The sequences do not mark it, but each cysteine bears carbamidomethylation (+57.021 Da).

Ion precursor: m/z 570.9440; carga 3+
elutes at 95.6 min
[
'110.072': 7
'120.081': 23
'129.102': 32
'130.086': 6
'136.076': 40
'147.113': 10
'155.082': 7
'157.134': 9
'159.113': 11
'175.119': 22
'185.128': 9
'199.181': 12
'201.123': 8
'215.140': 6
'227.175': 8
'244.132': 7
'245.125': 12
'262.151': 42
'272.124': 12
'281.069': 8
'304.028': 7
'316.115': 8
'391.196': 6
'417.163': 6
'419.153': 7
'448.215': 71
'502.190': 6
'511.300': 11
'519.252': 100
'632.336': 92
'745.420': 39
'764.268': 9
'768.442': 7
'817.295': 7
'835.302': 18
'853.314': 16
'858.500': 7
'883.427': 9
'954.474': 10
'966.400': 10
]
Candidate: EGYSTDEALILAGESR [confident, 99%]
PTMs: none
Molecular formula: C72H115N19O29
Calculated mass: 1709.8108 Da
Error: -0.4 ppm
Intensity explained: 74%
Bond coverage: 8 of 15
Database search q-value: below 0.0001
Protein: Acriflavine resistance protein (HCBAA847_0630, A0AAI8QGE3)
Residues: 930-945
Order not fixed by the main ion series: E1-A8
What each peak is: 519.252 (y5) | 632.336 (y6) | 448.215 (y4) | 262.151 (y2) | 136.076 (immonium Y) | 745.420 (y7) | 175.119 (y1) | 835.302 (b8-H2O) | 853.314 (b8) | 245.125 (y2-NH3) | 199.181 (int LI-CO) | 966.400 (b9) | 185.128 (int AL) | 764.268 (b7-H2O) | 157.134 (int AL-CO) | 316.115 (int DEA) | 227.175 (int LI) | 858.500 (y8) | 419.153 (b4-H2O) | 417.163 (int TDEA) | 391.196 (y3)

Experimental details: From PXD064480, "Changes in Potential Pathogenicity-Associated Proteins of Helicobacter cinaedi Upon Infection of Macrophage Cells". Derived from Helicobacter cinaedi CCUG 18818 = ATCC BAA-847. Bacterial cells lysed in SDS/urea, reduced with DTT, alkylated with iodoacetamide, trypsin digested, StageTip desalted; nanoLC on 50 cm C18 column, Q Exactive HF-X DDA top-15 HCD; Mascot and X! Tandem search. Sample details: strain: ATCC BAA-847. Peptides were generated by digestion with trypsin.